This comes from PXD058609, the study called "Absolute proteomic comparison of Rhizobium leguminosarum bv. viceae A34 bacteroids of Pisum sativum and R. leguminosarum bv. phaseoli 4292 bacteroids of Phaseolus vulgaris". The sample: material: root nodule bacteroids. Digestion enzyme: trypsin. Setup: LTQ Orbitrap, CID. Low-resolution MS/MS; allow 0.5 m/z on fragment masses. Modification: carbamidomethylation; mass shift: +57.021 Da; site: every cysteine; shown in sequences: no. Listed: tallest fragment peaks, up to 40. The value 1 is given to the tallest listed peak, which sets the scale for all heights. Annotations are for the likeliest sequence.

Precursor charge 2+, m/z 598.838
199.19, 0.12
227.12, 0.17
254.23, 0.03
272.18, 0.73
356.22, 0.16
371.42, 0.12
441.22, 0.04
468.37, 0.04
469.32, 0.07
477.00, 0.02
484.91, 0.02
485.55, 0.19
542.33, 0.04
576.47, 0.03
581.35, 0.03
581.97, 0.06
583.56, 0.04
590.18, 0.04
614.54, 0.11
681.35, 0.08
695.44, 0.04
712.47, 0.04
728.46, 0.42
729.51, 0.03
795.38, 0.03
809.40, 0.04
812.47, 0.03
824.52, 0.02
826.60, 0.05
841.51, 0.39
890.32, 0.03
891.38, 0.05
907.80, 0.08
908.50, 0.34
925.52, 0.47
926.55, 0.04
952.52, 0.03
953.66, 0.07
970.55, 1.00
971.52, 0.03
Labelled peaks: 199.19 a2, 227.12 b2, 254.23 y2-H2O, 272.18 y2, 356.22 b3, 371.42 y3, 441.22 a4, 468.37 y4-NH3, 469.32 b4, 485.55 y4, 542.33 y9^2+, 583.56 b5, 614.54 y5, 695.44 b6-NH3, 712.47 b6, 728.46 y6, 729.51 y6 13C, 809.40 b7-NH3, 824.52 y7-NH3, 826.60 b7, 841.51 y7, 908.50 b8-NH3, 925.52 b8, 926.55 b8 13C, 952.52 y8-H2O, 953.66 y8-NH3, 970.55 y8, 971.52 y8 13C
Proposed peptide: IIEINENVPR
Certainty: 0.70
Other candidates: ILEINENVPR 0.30